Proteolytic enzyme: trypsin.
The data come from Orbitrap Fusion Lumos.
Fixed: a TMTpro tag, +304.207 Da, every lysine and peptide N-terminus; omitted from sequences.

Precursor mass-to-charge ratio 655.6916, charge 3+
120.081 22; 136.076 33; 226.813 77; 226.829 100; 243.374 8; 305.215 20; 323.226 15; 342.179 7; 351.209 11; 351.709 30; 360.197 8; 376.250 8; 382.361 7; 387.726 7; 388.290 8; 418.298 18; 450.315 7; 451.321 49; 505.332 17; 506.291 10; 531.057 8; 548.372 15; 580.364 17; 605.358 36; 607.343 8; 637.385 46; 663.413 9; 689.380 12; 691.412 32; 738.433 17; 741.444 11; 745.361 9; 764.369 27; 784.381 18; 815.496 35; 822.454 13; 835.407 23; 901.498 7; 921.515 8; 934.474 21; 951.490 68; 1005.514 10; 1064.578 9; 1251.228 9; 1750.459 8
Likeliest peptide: ISWMEIYTGEK (99%)
Mods: only the fixed ones | Molecular formula: C78[13C]14H143N15[15N]4O25S | Monoisotopic mass: 1964.0574 Da | Error: -2.3 ppm | Bonds covered: 10 of 10 | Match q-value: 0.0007 | Measured neutral mass: 1964.053 Da | Residues whose order the peaks leave open: none
Fragment annotation: imm Y at 136.076, intact tag at 305.215, b1+ at 418.298, y1+ at 451.321, b2+ at 505.332, y2+ at 580.364, y3+ at 637.385, a3+ at 663.413, b3+ at 691.412, y4+ at 738.433, b4+ at 822.454, y5+ at 901.498, b5+ at 951.490, b6+ at 1064.578